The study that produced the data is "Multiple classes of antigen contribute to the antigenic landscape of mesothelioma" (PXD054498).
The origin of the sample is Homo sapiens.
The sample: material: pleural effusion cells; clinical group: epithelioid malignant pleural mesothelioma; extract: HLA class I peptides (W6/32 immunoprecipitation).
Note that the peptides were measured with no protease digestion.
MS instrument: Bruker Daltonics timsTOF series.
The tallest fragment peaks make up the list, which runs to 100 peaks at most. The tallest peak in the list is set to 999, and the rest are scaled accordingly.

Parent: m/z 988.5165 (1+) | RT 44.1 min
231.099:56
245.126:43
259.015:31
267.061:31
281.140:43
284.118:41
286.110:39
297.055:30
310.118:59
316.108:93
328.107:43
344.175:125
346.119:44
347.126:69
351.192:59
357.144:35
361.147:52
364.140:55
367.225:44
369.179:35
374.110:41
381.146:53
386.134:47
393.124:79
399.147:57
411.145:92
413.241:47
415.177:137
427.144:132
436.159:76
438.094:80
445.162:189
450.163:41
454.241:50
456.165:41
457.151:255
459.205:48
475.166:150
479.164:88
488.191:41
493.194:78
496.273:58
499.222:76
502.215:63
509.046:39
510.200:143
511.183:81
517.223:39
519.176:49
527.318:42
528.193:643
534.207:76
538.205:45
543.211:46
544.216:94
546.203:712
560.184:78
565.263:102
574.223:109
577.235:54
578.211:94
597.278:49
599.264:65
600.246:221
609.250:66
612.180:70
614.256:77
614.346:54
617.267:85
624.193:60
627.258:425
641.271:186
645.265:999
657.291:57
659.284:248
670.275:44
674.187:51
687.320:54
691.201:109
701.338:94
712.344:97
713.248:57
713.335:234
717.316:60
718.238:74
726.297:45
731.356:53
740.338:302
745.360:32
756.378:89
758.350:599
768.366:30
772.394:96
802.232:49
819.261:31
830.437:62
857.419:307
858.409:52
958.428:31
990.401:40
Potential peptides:
- TEDEAVLVL | fair
- SEEEAIVVL | speculative
Different peptides fit this precursor.
Measured neutral mass: 987.509 Da
Peak identities for the first candidate: 231.10 (b(2)), 316.11 (int. DEA), 346.12 (b(3)), 413.24 (int. EAVL), 415.18 (int. DEAV), 457.15 (b(4)-H2O), 475.17 (b(4)), 528.19 (b(5)-H2O), 546.20 (b(5)), 617.27 (a(6)), 627.26 (b(6)-H2O), 645.27 (b(6)), 740.34 (b(7)-H2O), 758.35 (b(7)), 857.42 (b(8)), 858.41 (b(8) iso1)